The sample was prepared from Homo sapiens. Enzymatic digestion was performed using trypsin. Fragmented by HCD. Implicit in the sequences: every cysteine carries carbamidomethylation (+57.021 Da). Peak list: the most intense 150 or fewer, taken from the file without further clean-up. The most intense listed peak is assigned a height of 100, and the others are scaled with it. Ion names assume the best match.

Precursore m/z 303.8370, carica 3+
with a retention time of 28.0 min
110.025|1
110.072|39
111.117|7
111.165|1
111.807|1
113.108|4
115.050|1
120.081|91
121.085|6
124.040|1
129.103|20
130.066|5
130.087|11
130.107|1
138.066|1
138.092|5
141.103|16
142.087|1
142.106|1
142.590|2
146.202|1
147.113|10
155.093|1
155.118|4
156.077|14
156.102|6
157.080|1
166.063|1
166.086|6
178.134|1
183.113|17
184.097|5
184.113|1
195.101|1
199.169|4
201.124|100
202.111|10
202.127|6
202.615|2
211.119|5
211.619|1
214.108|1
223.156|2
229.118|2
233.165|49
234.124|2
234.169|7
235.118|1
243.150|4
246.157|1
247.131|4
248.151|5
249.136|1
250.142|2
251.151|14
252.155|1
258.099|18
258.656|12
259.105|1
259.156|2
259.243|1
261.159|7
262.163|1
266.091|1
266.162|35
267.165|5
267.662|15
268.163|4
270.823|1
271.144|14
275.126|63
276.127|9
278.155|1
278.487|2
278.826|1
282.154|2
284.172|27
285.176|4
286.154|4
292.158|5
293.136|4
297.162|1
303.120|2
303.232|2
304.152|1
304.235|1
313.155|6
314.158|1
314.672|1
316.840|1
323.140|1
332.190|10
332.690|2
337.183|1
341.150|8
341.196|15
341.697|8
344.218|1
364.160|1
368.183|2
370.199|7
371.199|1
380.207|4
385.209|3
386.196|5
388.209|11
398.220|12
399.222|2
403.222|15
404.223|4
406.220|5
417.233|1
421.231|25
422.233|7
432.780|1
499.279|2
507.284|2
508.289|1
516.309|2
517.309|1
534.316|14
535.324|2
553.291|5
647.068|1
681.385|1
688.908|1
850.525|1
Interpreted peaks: 110.072 -> imm(H) | 120.081 -> imm(F) | 121.085 -> imm(F) isotope | 129.103 -> y1-H2O | 130.087 -> y1-NH3 | 130.107 -> y1-H2O isotope | 142.590 -> y2²⁺ | 147.113 -> y1 | 201.124 -> a2 | 202.127 -> a2 isotope | 211.119 -> y3²⁺ | 211.619 -> y3²⁺ isotope | 223.156 -> internal-LH-CO | 229.118 -> b2 | 233.165 -> internal-LF-CO | 234.169 -> internal-LF-CO isotope | 247.131 -> internal-HH-CO | 251.151 -> internal-LH | 252.155 -> internal-LH isotope | 261.159 -> internal-LF | 262.163 -> internal-LF isotope | 266.162 -> y2-H2O | 267.165 -> y2-H2O isotope | 267.662 -> y4²⁺ | 268.163 -> y4²⁺ isotope | 275.126 -> internal-HH | 276.127 -> internal-HH isotope | 284.172 -> y2 | 285.176 -> y2 isotope | 341.196 -> y5²⁺ | 341.697 -> y5²⁺ isotope | 388.209 -> internal-LHH | 398.220 -> internal-FLH | 399.222 -> internal-FLH isotope | 403.222 -> y3-H2O | 404.223 -> y3-H2O isotope | 421.231 -> y3 | 422.233 -> y3 isotope | 534.316 -> y4 | 535.324 -> y4 isotope | 681.385 -> y5
Proposed sequence: DLFLHHK (firm, 98%)
Modified residues: none; Theoretical neutral mass: 908.4868 Da; Share of listed intensity explained: 70%; Measured neutral mass: 908.489 Da; Stretches of unproven order: D1-L2